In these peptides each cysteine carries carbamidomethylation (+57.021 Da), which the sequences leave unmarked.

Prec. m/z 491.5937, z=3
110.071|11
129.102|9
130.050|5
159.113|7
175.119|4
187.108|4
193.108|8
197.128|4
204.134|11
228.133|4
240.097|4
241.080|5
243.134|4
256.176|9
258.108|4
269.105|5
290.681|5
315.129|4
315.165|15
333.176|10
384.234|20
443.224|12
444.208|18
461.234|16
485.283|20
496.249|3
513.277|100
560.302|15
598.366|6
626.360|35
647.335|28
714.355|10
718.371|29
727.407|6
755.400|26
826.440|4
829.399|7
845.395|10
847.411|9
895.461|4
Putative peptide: RVQELEASVQEGK (firm)
Species: Homo sapiens
Precursor neutral mass: 1471.759 Da
Assigned peaks:
110.071|11 [?]
129.102|9 [y1-H2O]
130.050|5 [?]
159.113|7 [?]
175.119|4 [?]
187.108|4 [y2-NH3]
193.108|8 [?]
197.128|4 [?]
204.134|11 [y2]
228.133|4 [int. VQ]
240.097|4 [int. QE-H2O]
241.080|5 [?]
243.134|4 [int. EL]
256.176|9 [b2]
258.108|4 [int. QE]
269.105|5 [?]
290.681|5 [?]
315.129|4 [int. QEG]
315.165|15 [y3-H2O]
333.176|10 [y3]
384.234|20 [b3]
443.224|12 [y4-H2O]
444.208|18 [y4-NH3]
461.234|16 [y4]
485.283|20 [a4]
496.249|3 [b4-NH3]
513.277|100 [b4]
560.302|15 [y5]
598.366|6 [a5]
626.360|35 [b5]
647.335|28 [y6]
714.355|10 [?]
718.371|29 [y7]
727.407|6 [a6]
755.400|26 [b6]
826.440|4 [b7]
829.399|7 [y8-H2O]
845.395|10 [?]
847.411|9 [y8]
895.461|4 [b8-H2O]

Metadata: Species of origin: Homo sapiens. How were the ions fragmented? By HCD.